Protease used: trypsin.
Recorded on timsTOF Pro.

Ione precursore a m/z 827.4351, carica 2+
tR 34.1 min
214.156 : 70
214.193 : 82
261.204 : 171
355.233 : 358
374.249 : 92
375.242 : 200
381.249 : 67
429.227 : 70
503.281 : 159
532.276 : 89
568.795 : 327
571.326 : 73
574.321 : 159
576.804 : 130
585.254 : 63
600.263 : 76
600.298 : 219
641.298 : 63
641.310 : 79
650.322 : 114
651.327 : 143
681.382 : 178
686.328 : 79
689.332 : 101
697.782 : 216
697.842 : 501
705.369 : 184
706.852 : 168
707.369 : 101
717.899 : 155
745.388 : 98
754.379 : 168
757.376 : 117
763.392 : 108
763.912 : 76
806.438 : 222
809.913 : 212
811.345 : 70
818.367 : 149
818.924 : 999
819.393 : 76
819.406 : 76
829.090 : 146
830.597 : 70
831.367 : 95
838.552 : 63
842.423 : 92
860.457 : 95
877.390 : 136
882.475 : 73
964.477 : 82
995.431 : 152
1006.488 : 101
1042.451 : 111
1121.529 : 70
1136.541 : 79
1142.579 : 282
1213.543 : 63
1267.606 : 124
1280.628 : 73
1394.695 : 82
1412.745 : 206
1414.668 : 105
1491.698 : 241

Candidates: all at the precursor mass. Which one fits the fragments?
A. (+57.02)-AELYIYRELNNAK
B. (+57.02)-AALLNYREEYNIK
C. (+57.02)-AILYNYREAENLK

Answer: C

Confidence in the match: probable
Matched peaks:
503.281,y4
574.321,y5
568.795,y9^2
650.322,y10^2
1412.745,y11
706.852,y11^2
763.392,y12^2
355.233,b3
1280.628,b10
1394.695,b11
697.842,b11^2
754.379,b12^2
686.328,y6-17
842.423,y7-17
641.310,y10-18^2
689.332,b11-17^2
745.388,b12-18^2
214.156,a2
818.924,prec-17^2